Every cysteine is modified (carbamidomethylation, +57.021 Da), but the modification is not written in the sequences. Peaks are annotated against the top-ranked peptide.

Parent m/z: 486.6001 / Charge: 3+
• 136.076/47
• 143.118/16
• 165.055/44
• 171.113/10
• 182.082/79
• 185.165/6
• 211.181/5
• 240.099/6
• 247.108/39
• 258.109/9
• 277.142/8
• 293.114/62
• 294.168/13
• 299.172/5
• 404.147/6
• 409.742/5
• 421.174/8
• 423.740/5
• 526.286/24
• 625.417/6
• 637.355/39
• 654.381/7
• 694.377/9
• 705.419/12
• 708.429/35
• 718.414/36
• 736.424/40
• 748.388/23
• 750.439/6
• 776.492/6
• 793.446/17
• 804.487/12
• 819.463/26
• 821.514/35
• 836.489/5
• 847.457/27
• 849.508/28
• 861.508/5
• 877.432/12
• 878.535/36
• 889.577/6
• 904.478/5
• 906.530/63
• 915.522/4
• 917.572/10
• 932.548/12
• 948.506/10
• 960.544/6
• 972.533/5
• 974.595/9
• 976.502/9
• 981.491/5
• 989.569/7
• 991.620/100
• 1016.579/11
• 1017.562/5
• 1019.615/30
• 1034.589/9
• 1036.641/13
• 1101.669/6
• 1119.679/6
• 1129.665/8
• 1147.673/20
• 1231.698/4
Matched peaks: 136.076: imm. Y, 143.118: internal IG-CO, 171.113: internal IG, 182.082: y1, 240.099: internal QE-H2O, 258.109: internal QE, 277.142: b2-NH3, 293.114: y2-H2O, 294.168: b2, 299.172: internal GIQ, 421.174: y3-H2O, 637.355: b6, 708.429: a7, 718.414: b7-H2O, 736.424: b7, 821.514: a8, 849.508: b8, 878.535: a9, 906.530: b9, 991.620: a10, 1019.615: b10, 1119.679: a11, 1129.665: b11-H2O, 1147.673: b11
Top candidate: HRAGSKVIGIQEY (0.99)
Modified residues: none; Elemental formula: C64H104N20O19; Mass error: -0.1 ppm; Matched intensity: 62%; Bond coverage: 8 of 12; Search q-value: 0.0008; Neutral mass: 1456.778 Da; Residues the ladder does not order: H1-R2, A3-K6

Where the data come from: Species sampled: Caenorhabditis elegans. Protease used: chymotrypsin.